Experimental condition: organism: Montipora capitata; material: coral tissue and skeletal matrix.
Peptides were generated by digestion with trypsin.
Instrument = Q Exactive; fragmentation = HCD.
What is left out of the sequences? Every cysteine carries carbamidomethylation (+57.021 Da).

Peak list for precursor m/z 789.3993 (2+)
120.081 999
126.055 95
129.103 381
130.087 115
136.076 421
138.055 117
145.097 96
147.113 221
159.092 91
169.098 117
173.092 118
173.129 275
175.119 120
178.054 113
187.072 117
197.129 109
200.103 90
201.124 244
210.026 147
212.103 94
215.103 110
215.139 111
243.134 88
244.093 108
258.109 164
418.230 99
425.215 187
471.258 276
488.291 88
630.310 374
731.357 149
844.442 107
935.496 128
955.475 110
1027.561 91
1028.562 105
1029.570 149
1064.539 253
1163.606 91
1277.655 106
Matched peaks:
* 175.119 = y1
* 935.496 = y8
* 1064.539 = y9
* 1163.606 = y10
* 1277.655 = y11
* 173.092 = b2
* 145.097 = a2
* 120.081 = imm(F)
Best hit: TAQNVEEAFIQTAR (prob. 90%)
Mods: none
Molecular formula: C67H108N20O24
Calculated mass: 1576.7845 Da
Error: -0.3 ppm
Matched intensity: 27%
Bonds covered: 6 of 13
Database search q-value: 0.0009
Observed mass: 1576.784 Da
Residues the ladder does not order: T1-A2, E7-A13